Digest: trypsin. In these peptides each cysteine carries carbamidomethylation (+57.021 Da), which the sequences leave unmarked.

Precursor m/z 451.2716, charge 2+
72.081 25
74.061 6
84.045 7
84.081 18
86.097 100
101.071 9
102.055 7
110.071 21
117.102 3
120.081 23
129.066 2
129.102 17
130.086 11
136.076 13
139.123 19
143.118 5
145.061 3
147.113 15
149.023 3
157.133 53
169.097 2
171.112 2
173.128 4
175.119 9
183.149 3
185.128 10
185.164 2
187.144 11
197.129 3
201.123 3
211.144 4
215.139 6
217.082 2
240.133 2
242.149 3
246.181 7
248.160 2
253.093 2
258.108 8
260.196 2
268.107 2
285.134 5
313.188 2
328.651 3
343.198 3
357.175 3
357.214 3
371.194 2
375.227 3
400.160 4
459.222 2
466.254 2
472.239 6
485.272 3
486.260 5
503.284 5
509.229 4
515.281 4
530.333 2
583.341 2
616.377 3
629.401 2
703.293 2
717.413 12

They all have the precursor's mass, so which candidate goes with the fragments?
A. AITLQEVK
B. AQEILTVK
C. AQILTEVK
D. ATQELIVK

Which one? A, AITLQEVK.

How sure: 99%
Matched peaks: 147.113 = y1, 246.181 = y2, 375.227 = y3, 503.284 = y4, 717.413 = y6, 185.128 = b2, 129.102 = y1-H2O, 130.086 = y1-NH3, 357.214 = y3-H2O, 485.272 = y4-H2O, 486.260 = y4-NH3, 157.133 = a2, 187.144 = internal IT-CO, 197.129 = internal IT-H2O, 215.139 = internal IT, 242.149 = internal LQ, 258.108 = internal QE, 343.198 = internal TLQ, 357.175 = internal QEV, 371.194 = internal LQE, 472.239 = internal TLQE, 72.081 = imm. V, 74.061 = imm. T, 84.045 = imm. E-H2O, 84.081 = imm. K-NH3, 86.097 = imm. L/I, 101.071 = imm. Q, 102.055 = imm. E